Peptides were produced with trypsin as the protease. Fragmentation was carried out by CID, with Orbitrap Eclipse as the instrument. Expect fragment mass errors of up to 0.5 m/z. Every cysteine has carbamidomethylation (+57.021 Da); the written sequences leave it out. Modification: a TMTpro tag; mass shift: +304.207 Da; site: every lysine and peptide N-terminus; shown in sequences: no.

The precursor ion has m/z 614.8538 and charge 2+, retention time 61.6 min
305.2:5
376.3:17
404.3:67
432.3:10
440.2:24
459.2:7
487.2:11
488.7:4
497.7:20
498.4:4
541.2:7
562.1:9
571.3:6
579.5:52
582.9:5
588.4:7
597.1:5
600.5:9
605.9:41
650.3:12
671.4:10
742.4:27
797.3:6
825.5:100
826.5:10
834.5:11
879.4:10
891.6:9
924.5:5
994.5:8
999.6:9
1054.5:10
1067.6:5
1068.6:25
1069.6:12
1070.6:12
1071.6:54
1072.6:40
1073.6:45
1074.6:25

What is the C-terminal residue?
The residue is arginine (R).

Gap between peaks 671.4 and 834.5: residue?
The residue matching the gap of 163.1 is tyrosine (Y), residue mass 163.1.

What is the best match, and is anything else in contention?
1. VPVAYGYR | 99%

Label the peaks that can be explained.
  376.3 a1+
  404.3 b1+
  541.2 y4-NH3+
  600.5 b3+
  605.9 precursor-H2O++
  671.4 b4+
  825.5 y7+
  826.5 y7+ isotope
  834.5 b5+
  891.6 b6+
  1054.5 b7+

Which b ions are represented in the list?
b1, b3, b4, b5, b6 and b7.

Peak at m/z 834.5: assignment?
m/z 834.5 is due to b5+, that is, the first 5 residues (VPVAY), charge 1+.

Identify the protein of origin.
(S)-3-amino-2-methylpropionate transaminase (gabT, A0ABY3WGA2), residues 184 to 191; number of other genes with the same peptide: 1.